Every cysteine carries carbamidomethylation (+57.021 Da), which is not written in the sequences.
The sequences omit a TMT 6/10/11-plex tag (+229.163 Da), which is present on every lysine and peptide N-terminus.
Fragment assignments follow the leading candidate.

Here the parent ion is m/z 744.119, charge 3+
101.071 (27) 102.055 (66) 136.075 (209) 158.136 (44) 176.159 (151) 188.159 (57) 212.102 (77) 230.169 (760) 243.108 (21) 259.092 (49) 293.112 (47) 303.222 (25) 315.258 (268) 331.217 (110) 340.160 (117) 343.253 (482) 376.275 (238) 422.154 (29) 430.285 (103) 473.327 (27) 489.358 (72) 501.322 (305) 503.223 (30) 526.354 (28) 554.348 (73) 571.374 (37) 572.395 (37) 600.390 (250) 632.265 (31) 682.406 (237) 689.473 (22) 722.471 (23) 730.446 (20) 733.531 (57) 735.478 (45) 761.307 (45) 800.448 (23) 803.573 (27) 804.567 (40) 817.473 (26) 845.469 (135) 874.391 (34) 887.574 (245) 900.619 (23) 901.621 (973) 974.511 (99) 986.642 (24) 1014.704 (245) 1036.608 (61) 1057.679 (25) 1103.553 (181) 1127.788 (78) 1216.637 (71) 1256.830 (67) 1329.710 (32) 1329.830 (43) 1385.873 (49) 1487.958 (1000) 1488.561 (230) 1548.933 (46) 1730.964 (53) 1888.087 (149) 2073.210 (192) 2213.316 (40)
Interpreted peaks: y1 +K at 376.275; y2 +K at 733.531; y3 +A at 804.567; y4 +P at 901.621; y5 +L at 1014.704; y6 +I at 1127.788; y7 +E at 1256.830; y8 +E at 1385.873; y9 +Y at 1548.933; y12 +PNQ at 1888.087; b1 +L at 343.253; b3 +PN at 554.348; b4 +Q at 682.406; b5 +Y at 845.469; b6 +E at 974.511; b7 +E at 1103.553; b8 +I at 1216.637; b9 +L at 1329.710; a1 at 315.258; a3 at 526.354; a5 at 817.473; int PN at 212.102; int NQ at 243.108; int EE at 259.092; int YE at 293.112; int PNQ at 340.160; int YEE at 422.154; int PNQY at 503.223; int PNQYE at 632.265; int PNQYEE at 761.307; imm Q at 101.071; imm E at 102.055; imm Y at 136.075; intact tag at 230.169
Top candidate: LPNQYEEILPAKK
Assignment confidence: 99%
Alternative assignments: none
Mods: only the fixed ones
Molecular formula: C95[13C]12H175N20[15N]3O27
Calculated mass: 2229.3341 Da
Intensity explained: 60%
Source protein: SMB domain-containing protein (NEMVEDRAFT_v1g226328, A7RLY4)
Protein positions: 162-174
Protein's organism: Nematostella vectensis
Order not shown by the fragments: P2-N3

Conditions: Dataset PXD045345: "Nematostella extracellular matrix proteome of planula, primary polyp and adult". Organism of origin: Nematostella vectensis. Experimental condition: material: decellularized mesoglea (extracellular matrix). The digest was prepared with trypsin. The experiment used Q Exactive as its mass spectrometer.